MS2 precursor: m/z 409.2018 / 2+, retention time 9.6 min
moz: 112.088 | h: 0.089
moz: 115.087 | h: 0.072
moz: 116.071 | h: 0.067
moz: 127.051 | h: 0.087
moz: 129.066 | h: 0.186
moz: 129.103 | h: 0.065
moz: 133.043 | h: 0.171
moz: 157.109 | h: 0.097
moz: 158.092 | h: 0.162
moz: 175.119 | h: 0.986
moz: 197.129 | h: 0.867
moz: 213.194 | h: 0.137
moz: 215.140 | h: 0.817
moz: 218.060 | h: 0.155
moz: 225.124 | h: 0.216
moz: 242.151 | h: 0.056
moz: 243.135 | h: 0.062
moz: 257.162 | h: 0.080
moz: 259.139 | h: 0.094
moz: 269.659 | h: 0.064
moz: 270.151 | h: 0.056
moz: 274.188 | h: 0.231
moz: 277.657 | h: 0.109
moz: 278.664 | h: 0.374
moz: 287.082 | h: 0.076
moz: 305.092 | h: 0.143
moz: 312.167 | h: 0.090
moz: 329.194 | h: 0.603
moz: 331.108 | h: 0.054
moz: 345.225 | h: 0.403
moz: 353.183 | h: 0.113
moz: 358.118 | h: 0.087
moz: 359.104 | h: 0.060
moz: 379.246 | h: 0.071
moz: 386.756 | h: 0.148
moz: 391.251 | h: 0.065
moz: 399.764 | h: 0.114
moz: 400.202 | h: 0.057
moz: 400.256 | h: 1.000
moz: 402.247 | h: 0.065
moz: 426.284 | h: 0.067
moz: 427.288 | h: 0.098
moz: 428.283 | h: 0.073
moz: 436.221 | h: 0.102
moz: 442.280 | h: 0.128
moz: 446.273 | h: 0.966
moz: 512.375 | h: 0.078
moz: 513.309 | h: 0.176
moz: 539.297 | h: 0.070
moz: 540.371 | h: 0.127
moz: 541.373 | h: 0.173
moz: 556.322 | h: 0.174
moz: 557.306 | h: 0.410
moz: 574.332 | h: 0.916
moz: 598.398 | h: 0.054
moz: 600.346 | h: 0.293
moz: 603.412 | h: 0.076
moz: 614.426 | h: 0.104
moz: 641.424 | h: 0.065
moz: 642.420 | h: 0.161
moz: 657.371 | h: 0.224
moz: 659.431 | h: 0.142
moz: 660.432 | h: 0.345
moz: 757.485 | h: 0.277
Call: C[Carbamidomethyl]GSAIPGR (confidence 99%)
PTMs: carbamidomethylation on C1
Formula: C32H56N12O11S
Precursor mass error: -2.7 ppm
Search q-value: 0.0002
Protein match: Fibrillin-1 (fbn1, A0AC58HW06)
Taxon: Danio rerio
Order not fixed by the main ion series: P6-G7
Matched peaks:
moz: 112.088 | h: 0.089 | assignment: immonium R-17
moz: 115.087 | h: 0.072 | assignment: n/a
moz: 116.071 | h: 0.067 | assignment: n/a
moz: 127.051 | h: 0.087 | assignment: n/a
moz: 129.066 | h: 0.186 | assignment: n/a
moz: 129.103 | h: 0.065 | assignment: n/a
moz: 133.043 | h: 0.171 | assignment: a1
moz: 157.109 | h: 0.097 | assignment: y1-18
moz: 158.092 | h: 0.162 | assignment: y1-17
moz: 175.119 | h: 0.986 | assignment: y1
moz: 197.129 | h: 0.867 | assignment: n/a
moz: 213.194 | h: 0.137 | assignment: n/a
moz: 215.140 | h: 0.817 | assignment: n/a
moz: 218.060 | h: 0.155 | assignment: b2
moz: 225.124 | h: 0.216 | assignment: n/a
moz: 242.151 | h: 0.056 | assignment: n/a
moz: 243.135 | h: 0.062 | assignment: n/a
moz: 257.162 | h: 0.080 | assignment: y5^2
moz: 259.139 | h: 0.094 | assignment: n/a
moz: 269.659 | h: 0.064 | assignment: n/a
moz: 270.151 | h: 0.056 | assignment: n/a
moz: 274.188 | h: 0.231 | assignment: n/a
moz: 277.657 | h: 0.109 | assignment: n/a
moz: 278.664 | h: 0.374 | assignment: n/a
moz: 287.082 | h: 0.076 | assignment: b3-18
moz: 305.092 | h: 0.143 | assignment: b3
moz: 312.167 | h: 0.090 | assignment: y3-17
moz: 329.194 | h: 0.603 | assignment: y3
moz: 331.108 | h: 0.054 | assignment: n/a
moz: 345.225 | h: 0.403 | assignment: n/a
moz: 353.183 | h: 0.113 | assignment: n/a
moz: 358.118 | h: 0.087 | assignment: b4-18
moz: 359.104 | h: 0.060 | assignment: n/a
moz: 379.246 | h: 0.071 | assignment: n/a
moz: 386.756 | h: 0.148 | assignment: n/a
moz: 391.251 | h: 0.065 | assignment: n/a
moz: 399.764 | h: 0.114 | assignment: n/a
moz: 400.202 | h: 0.057 | assignment: precursor-18^2
moz: 400.256 | h: 1.000 | assignment: n/a
moz: 402.247 | h: 0.065 | assignment: n/a
moz: 426.284 | h: 0.067 | assignment: n/a
moz: 427.288 | h: 0.098 | assignment: n/a
moz: 428.283 | h: 0.073 | assignment: n/a
moz: 436.221 | h: 0.102 | assignment: n/a
moz: 442.280 | h: 0.128 | assignment: y4
moz: 446.273 | h: 0.966 | assignment: n/a
moz: 512.375 | h: 0.078 | assignment: n/a
moz: 513.309 | h: 0.176 | assignment: y5
moz: 539.297 | h: 0.070 | assignment: n/a
moz: 540.371 | h: 0.127 | assignment: n/a
moz: 541.373 | h: 0.173 | assignment: n/a
moz: 556.322 | h: 0.174 | assignment: n/a
moz: 557.306 | h: 0.410 | assignment: n/a
moz: 574.332 | h: 0.916 | assignment: n/a
moz: 598.398 | h: 0.054 | assignment: n/a
moz: 600.346 | h: 0.293 | assignment: y6
moz: 603.412 | h: 0.076 | assignment: n/a
moz: 614.426 | h: 0.104 | assignment: n/a
moz: 641.424 | h: 0.065 | assignment: n/a
moz: 642.420 | h: 0.161 | assignment: n/a
moz: 657.371 | h: 0.224 | assignment: y7
moz: 659.431 | h: 0.142 | assignment: n/a
moz: 660.432 | h: 0.345 | assignment: n/a
moz: 757.485 | h: 0.277 | assignment: n/a

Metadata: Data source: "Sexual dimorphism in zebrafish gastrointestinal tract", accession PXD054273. Sample origin: Danio rerio. Sample details: material: gastrointestinal tract. Proteins were proteolysed with trypsin. How were the spectra acquired? On Q Exactive HF, using HCD.